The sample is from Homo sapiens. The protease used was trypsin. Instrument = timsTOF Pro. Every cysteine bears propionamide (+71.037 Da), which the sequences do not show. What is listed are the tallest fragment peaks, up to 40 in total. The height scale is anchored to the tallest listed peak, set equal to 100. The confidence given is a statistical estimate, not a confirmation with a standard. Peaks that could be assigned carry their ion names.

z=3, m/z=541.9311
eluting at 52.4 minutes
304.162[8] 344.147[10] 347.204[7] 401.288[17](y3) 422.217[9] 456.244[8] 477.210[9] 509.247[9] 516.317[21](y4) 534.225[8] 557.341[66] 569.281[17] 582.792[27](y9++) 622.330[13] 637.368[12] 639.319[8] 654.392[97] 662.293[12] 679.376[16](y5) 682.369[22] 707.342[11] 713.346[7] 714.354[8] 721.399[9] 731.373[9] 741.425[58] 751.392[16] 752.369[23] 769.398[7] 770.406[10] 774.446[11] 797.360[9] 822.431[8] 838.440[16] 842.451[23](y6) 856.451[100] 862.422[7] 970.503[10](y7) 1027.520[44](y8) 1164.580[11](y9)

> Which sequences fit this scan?
CGDIHGQYYDLLR
Match confidence: 99%
Also possible: n/a

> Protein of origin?
Serine/threonine-protein phosphatase PP1-alpha catalytic subunit (PPP1CA, P62136), residues 62 to 74 (other genes whose proteins hold it: 1).